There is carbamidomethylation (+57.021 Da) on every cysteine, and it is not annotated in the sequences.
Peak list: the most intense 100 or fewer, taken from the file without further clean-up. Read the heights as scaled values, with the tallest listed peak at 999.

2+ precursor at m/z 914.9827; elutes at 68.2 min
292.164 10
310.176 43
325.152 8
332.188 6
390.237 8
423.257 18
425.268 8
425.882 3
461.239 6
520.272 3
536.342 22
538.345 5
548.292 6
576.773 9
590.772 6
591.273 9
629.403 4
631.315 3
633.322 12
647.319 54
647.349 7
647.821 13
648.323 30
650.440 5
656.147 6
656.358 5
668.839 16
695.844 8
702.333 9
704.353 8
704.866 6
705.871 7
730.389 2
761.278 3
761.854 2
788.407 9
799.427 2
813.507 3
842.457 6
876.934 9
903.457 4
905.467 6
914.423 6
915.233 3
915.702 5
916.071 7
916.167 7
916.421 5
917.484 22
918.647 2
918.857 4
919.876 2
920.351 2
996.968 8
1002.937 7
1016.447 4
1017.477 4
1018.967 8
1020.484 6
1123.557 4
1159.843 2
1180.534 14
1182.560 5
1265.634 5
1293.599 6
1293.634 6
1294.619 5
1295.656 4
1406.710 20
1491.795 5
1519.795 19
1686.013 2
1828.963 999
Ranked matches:
1) AAIFDNNRDYILIYK | very likely, 90%
Molecular formula: C85H129N21O24
Theoretical neutral mass: 1827.9519 Da
Mass error: -0.6 ppm
Matched intensity: 79%
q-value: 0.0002
Source protein: Membrane fusion protein, cobalt-zinc-cadmium efflux system (SAMN05444388_10748, A0A1M5QIK6)
Measured neutral mass: 1827.951 Da
Residues whose order the peaks leave open: A1-D5, N6-D9, Y14-K15
Fragment annotation: 292.16 is y2-H2O, 310.18 is y2, 423.26 is y3, 536.34 is y4, 590.77 is b10 2+, 591.27 is b10 2+ M+1, 647.32 is b11 2+, 647.35 is y10-H2O 2+, 647.82 is b11 2+ M+1, 656.36 is y10 2+, 704.87 is y11-H2O 2+, 1017.48 is b9, 1180.53 is b10, 1265.63 is a11, 1293.63 is b11, 1406.71 is b12, 1491.80 is a13, 1519.80 is b13, 1828.96 is prec

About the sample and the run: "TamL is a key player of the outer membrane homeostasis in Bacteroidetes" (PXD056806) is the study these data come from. The sample under study is from Flavobacterium johnsoniae. Sample conditions: medium: CYE medium. Protein digestion was performed with trypsin. Acquisition was done on timsTOF Pro.